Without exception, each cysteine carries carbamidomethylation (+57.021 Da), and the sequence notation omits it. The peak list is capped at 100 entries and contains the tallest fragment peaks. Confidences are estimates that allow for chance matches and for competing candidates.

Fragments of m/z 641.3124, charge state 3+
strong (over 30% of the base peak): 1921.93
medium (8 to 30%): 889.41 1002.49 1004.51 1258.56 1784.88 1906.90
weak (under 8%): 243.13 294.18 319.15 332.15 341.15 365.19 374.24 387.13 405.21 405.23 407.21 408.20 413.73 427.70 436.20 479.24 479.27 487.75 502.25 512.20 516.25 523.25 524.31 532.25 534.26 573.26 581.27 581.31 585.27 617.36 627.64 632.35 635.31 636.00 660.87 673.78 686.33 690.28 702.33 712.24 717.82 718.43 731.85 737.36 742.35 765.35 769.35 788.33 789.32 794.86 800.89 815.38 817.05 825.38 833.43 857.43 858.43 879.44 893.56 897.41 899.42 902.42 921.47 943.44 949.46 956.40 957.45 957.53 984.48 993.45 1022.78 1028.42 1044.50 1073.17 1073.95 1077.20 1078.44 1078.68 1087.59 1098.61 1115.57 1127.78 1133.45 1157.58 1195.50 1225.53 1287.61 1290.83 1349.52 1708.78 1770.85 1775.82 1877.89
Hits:
* HAQAVEELTEQLEQFK + a sodium ion in place of a proton (+21.982 Da) (site open): 0.90
From protein: Myosin-11 (MYH11, P35749)
Identified fragments: {"y2": 294.18, "y7": 943.44, "y8": 1044.50, "y9": 1157.58, "y14++": 857.43, "y15": 1784.88, "b4": 408.20, "b7": 765.35, "b11": 1258.56, "b12++": 686.33, "b15": 1775.82, "y3-NH3": 405.21, "y4-NH3": 534.26, "b3-H2O": 319.15, "b13-NH3++": 742.35, "a7": 737.36, "parent-H2O+++": 635.31, "parent": 1921.93}

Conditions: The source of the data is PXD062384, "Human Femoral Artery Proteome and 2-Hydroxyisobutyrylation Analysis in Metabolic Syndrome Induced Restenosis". Sample: Homo sapiens. The study examines how metabolic syndrome relates to restenosis after stenting in peripheral arterial disease, profiling the proteome and lysine 2-hydroxyisobutyrylation (Khib) in human femoral artery tissue. Whole-proteome and Khib-modified peptide analyses were performed on restenotic vessels from patients with and without metabolic syndrome. Cleaved with trypsin. MS/MS acquired on timsTOF Pro. Note that fragments of known charge are reported as if singly charged.